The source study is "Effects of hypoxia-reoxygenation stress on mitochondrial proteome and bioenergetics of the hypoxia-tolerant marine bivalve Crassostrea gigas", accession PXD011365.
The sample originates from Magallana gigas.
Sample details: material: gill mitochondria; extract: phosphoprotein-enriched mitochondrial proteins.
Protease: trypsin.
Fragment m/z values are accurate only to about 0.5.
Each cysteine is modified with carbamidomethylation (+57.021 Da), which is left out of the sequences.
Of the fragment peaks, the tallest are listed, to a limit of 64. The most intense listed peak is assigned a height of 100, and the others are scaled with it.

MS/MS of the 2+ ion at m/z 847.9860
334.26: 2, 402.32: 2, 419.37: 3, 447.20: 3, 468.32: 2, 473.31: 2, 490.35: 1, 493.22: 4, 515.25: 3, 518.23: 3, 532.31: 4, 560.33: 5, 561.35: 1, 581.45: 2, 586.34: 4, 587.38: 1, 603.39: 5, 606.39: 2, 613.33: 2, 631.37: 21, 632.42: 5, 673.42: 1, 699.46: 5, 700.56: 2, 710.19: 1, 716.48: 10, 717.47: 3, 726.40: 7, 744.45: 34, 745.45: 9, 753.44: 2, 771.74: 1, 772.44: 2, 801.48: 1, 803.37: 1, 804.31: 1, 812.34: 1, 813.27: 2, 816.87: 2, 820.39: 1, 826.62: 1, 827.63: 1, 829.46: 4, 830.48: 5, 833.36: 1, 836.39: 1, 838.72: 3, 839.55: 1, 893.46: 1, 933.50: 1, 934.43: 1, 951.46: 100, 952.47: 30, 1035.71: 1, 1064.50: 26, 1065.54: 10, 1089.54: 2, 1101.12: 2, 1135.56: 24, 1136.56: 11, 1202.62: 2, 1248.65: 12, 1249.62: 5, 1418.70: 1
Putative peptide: YLGLLALPTFIFGNR
Match confidence: very high
Modified residues: none | Molecular formula: C83H127N19O19 | Theoretical neutral mass: 1693.9556 Da | Mass error: +1.1 ppm | Matched intensity: 81% | Observed mass: 1693.957 Da | Stretches of unproven order: Y1-G3, P8-F10, F12-R15
Peak identities:
b_3: 334.26
b_4: 447.20
y_4: 493.22
a_5: 532.31
b_5: 560.33
b_5 isotope: 561.35
a_6: 603.39
y_5: 606.39
b_6: 631.37
b_6 isotope: 632.42
a_7: 716.48
b_7-H2O: 726.40
b_7: 744.45
b_7 isotope: 745.45
y_8: 951.46
y_8 isotope: 952.47
y_9: 1064.50
y_9 isotope: 1065.54
b_10: 1089.54
y_10: 1135.56
y_10 isotope: 1136.56
b_11: 1202.62
y_11: 1248.65
y_11 isotope: 1249.62